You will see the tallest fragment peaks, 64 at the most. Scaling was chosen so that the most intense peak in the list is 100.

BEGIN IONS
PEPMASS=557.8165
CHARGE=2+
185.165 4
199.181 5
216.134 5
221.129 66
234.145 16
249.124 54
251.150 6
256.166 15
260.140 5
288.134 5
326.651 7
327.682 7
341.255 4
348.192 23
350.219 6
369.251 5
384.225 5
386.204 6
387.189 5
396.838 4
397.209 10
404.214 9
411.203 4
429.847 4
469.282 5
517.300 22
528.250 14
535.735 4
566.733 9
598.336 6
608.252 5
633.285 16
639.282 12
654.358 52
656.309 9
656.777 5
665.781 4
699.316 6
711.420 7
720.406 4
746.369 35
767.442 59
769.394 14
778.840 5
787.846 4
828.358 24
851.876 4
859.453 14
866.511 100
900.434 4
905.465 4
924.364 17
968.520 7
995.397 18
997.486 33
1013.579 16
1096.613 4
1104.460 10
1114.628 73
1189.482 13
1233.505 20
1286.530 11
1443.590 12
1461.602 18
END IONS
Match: TFVIHIQEK
Confidence: confident, 99%
Alternatives: none in contention
Modifications: none
Elemental formula: C52H83N13O14
Calculated monoisotopic mass: 1113.6182 Da
Precursor error: +0.2 ppm
Matched intensity: 54%
Backbone bonds with an ion: 7 of 8
Source protein: DNA-directed RNA polymerases I, II, and III subunit RPABC1 (RPB5, P20434)
Location: 95-103
Neutral mass: 1113.618 Da
Residues the ladder does not order: Q7-E8
Peak labels: 221.129 is a2 | 249.124 is b2 | 251.150 is internal IH | 327.682 is y5^2 | 348.192 is b3 | 350.219 is internal VIH | 384.225 is y6^2 | 386.204 is y3-H2O | 387.189 is y3-NH3 | 404.214 is y3 | 517.300 is y4 | 598.336 is b5 | 654.358 is y5 | 711.420 is b6 | 767.442 is y6 | 866.511 is y7 | 968.520 is b8 | 1013.579 is y8 | 1114.628 is parent

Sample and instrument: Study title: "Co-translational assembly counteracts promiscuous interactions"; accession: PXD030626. This sample is of Saccharomyces cerevisiae origin. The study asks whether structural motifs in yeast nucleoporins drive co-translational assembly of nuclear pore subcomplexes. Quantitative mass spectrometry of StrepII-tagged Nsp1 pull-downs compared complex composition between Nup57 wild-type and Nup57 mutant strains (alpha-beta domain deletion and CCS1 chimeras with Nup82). The peptides result from digestion with trypsin. Data were collected on Orbitrap Fusion Lumos. The software merged each recognised isotope cluster into one peak at charge 1.